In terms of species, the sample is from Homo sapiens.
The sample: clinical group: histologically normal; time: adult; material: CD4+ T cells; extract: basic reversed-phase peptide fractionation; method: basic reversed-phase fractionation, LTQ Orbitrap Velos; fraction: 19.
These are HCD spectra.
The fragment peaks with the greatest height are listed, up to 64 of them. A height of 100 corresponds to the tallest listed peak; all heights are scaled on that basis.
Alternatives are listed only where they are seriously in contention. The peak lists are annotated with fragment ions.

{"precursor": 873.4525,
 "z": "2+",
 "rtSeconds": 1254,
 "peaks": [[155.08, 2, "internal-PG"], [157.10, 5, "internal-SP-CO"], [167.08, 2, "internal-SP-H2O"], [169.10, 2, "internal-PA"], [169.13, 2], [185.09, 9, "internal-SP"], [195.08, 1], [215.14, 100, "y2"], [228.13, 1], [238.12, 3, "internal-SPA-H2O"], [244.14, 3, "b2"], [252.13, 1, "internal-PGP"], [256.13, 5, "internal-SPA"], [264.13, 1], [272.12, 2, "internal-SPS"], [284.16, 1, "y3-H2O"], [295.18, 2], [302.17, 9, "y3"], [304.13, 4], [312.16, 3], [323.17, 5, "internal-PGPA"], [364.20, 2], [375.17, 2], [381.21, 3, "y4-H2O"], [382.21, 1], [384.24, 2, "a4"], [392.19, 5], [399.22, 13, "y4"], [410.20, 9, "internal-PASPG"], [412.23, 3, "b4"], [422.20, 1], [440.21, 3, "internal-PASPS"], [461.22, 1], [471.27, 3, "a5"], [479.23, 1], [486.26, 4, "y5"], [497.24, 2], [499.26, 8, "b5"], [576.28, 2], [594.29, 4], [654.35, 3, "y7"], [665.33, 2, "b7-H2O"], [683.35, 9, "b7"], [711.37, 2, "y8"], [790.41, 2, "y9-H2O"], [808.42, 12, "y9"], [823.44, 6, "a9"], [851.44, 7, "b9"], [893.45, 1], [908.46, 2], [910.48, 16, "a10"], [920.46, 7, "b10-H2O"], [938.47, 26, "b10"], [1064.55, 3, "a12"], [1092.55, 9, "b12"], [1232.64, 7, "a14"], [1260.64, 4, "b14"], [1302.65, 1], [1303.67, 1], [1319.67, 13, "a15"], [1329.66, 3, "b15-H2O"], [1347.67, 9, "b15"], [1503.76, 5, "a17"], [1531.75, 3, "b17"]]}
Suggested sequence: RSPASPSPASPGPASPSPV, probability 99%
PTMs: none | Chemical formula: C75H120N22O26 | Calculated monoisotopic mass: 1744.8744 Da | Error: +9.2 ppm | Matched intensity: 89% | From protein: SH3 domain-binding protein 1 (SH3BP1, Q9Y3L3) | Organism: Homo sapiens | Neutral mass: 1744.890 Da | Residues the ladder does not order: R1-S2, P3-A4, P6-S7, P8-A9, P13-A14, P18-V19